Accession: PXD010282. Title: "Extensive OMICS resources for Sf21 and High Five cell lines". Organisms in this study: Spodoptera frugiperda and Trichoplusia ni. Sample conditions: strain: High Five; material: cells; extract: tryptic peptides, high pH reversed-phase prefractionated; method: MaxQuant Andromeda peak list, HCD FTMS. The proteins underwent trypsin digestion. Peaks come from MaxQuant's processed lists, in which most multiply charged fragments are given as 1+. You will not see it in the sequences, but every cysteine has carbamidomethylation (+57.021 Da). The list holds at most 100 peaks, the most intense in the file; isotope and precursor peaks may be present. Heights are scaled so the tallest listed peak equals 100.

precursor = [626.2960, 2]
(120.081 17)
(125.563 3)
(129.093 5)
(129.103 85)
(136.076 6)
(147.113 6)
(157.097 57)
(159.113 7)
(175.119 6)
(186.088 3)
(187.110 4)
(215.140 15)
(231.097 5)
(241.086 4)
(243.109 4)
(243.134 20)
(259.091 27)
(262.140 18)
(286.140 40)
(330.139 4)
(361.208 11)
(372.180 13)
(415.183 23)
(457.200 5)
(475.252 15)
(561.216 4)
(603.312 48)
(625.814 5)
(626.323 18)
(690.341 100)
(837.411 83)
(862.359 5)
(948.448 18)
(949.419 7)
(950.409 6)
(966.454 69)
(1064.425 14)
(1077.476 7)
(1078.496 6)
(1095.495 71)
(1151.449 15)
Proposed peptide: [Carbamyl]-IEEFSGANVDK
Probability correct: 75%
Runners-up: something unlisted - 25%
Precursor neutral mass: 1250.577 Da
Ion assignments: 147.11 is y(1)+ +K | 262.14 is y(2)+ +D | 361.21 is y(3)+ +V | 475.25 is y(4)+ +N | 603.31 is y(6)+ +GA | 690.34 is y(7)+ +S | 837.41 is y(8)+ +F | 966.45 is y(9)+ +E | 1095.50 is y(10)+ +E | 157.10 is b(1)+ +[Carbamyl]-I | 286.14 is b(2)+ +E | 415.18 is b(3)+ +E | 948.45 is y(9)-H2O+ | 949.42 is y(9)-NH3+ | 129.10 is a(1)+ | 186.09 is AN internal | 231.10 is EE-CO internal | 243.11 is GAN internal | 259.09 is EE internal | 330.14 is SGAN internal | 120.08 is imm(F)